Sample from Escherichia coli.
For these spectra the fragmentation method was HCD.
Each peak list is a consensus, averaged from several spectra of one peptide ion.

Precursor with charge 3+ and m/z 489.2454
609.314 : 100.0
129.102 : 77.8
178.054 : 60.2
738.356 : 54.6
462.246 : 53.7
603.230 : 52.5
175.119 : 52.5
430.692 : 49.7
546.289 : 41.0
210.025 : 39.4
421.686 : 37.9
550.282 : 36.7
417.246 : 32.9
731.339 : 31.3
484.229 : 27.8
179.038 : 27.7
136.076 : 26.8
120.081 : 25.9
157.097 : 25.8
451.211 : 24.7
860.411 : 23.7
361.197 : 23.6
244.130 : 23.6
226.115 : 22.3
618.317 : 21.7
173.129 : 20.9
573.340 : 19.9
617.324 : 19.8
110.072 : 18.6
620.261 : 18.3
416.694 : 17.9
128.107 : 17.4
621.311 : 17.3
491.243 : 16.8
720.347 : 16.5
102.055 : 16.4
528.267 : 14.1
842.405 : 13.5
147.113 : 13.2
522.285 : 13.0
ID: RFM[Oxidation]VANNAELER - 99%
Chemical formula: C61H100N20O20S
Calculated monoisotopic mass: 1464.7143 Da
Cleavages seen: 7 of 11
Taxon: Escherichia coli
Fragment ions:
imm(E): 102.055
imm(F): 120.081
y1: 175.119
b7-NH3++: 416.694
y3: 417.246
b3: 451.211
a4: 522.285
y4: 546.289
b4: 550.282
y5: 617.324
b5: 621.311